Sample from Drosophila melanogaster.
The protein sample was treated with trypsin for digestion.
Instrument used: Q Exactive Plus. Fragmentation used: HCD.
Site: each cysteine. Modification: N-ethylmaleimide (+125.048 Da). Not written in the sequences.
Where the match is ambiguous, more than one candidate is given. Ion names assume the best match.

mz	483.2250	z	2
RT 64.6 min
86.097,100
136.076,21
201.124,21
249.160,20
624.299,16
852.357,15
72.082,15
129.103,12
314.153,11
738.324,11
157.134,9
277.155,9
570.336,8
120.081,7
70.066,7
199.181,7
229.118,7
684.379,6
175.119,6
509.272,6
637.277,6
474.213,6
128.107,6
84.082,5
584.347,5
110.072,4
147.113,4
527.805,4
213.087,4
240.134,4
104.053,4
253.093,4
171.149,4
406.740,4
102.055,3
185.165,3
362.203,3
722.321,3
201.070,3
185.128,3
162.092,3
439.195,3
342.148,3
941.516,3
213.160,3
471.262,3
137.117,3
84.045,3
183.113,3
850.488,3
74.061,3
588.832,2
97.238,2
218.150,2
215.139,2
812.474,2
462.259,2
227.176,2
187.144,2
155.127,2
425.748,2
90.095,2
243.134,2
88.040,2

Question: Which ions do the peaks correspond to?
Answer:
| m/z | ion |
|---|---|
| 147.113 | y1+ |
| 218.150 | y2+ |
| 362.203 | y4+ |
| 509.272 | y5+ |
| 624.299 | y6+ |
| 852.357 | y7+ |
| 342.148 | b2+ |
| 129.103 | y1-H2O+ |
| 201.124 | y2-NH3+ |
| 314.153 | a2+ |
| 84.082 | K-NH3 immonium |
| 86.097 | L/I immonium |
| 88.040 | D immonium |
| 120.081 | F immonium |

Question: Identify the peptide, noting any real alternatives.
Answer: {"LCDFGSAK": "very strong"}
Likely co-fragmented peptide: LYIIEKNPNAIR (3+, m/z 481.95): y1+ 175.119, b2+ 277.155, y5+ 570.336, y6+ 684.379, y7+ 812.474, y8+ 941.516